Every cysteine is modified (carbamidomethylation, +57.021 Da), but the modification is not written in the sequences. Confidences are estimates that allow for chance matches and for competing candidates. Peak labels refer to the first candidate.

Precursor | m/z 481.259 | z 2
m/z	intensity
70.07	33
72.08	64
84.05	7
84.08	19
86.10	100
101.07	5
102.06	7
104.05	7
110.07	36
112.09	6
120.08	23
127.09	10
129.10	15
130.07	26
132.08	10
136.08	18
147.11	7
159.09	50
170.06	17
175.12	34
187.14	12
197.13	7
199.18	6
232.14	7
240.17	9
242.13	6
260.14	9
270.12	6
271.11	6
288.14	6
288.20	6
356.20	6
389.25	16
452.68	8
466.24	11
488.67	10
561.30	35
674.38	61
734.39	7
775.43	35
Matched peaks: 175.12 is y1 +R, 288.20 is y2 +L, 389.25 is y3 +T, 561.30 is y5 +GD, 674.38 is y6 +L, 775.43 is y7 +T, 288.14 is b2 +WT, 270.12 is b2-18, 260.14 is a2, 86.10 is L/I immonium, 112.09 is R-17 immonium, 159.09 is W immonium
Ranked matches:
  WTLGDTLR	99%
Modified residues: none | Elemental formula: C43H68N12O13 | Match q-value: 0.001

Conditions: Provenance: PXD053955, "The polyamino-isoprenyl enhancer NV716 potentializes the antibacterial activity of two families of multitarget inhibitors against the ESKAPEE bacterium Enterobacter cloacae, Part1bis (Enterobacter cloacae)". Taxonomy: Enterobacter cloacae. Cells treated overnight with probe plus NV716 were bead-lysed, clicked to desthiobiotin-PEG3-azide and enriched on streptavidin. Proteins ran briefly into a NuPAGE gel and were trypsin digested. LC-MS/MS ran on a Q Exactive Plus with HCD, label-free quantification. The sample: strain: ATCC 23355; material: cell lysate; extract: streptavidin enrichment of click-labelled proteins. The sample was digested using trypsin. Measurements were performed with Q Exactive Plus as the instrument. Fragment peaks have been charge-reduced to 1+ wherever their charge could be determined.